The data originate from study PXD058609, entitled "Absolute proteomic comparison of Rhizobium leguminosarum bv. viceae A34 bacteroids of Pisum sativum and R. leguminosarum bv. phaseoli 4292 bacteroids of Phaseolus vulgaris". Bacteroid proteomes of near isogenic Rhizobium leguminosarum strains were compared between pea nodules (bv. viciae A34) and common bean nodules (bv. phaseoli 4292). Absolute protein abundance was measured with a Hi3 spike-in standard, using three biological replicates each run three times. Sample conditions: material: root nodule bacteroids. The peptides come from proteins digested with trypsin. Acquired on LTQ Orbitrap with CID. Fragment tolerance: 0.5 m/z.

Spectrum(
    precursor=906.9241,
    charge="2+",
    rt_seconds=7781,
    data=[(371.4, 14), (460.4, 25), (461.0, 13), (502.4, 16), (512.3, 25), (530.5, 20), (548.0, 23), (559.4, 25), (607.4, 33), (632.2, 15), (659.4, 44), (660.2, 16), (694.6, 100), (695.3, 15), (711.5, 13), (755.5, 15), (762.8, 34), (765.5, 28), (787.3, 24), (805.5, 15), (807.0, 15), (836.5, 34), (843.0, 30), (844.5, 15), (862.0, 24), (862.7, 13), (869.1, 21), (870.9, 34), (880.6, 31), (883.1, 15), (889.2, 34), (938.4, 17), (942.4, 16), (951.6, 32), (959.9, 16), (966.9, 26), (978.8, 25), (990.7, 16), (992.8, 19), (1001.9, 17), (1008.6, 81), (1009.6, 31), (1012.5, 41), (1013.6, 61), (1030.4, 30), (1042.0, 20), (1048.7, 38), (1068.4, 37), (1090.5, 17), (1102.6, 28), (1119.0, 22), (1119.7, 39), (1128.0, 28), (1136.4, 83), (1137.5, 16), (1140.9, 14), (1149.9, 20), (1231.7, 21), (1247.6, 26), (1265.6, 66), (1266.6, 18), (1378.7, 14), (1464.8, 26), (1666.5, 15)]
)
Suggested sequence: EGFTLEQGDAASFAGNAK
Posterior probability: 99%
Close rivals: none
Chemical formula: C78H117N21O29
Error: +0.6 ppm
Matched intensity: 49%
Backbone bonds with an ion: 10 of 17
Protein match: Glutathione hydrolase proenzyme (ggt, A0A8G2MQ22)
Protein's organism: Rhizobium leguminosarum
Neutral mass: 1811.834 Da
Residues the ladder does not order: E1-T4, A14-K18
Explained peaks: 460.4 -> y5, 607.4 -> y6, 694.6 -> y7, 765.5 -> y8, 836.5 -> y9, 951.6 -> y10, 1008.6 -> y11, 1136.4 -> y12, 1265.6 -> y13, 1378.7 -> y14, 805.5 -> b7, 1048.7 -> b10, 1119.7 -> b11, 1247.6 -> y13-H2O, 530.5 -> b5-H2O, 659.4 -> b6-H2O, 787.3 -> b7-H2O, 844.5 -> b8-H2O, 1102.6 -> b11-NH3, 1464.8 -> b15-NH3, 660.2 -> b6-H2O 13C, 1009.6 -> y11 13C, 1137.5 -> y12 13C, 1266.6 -> y13 13C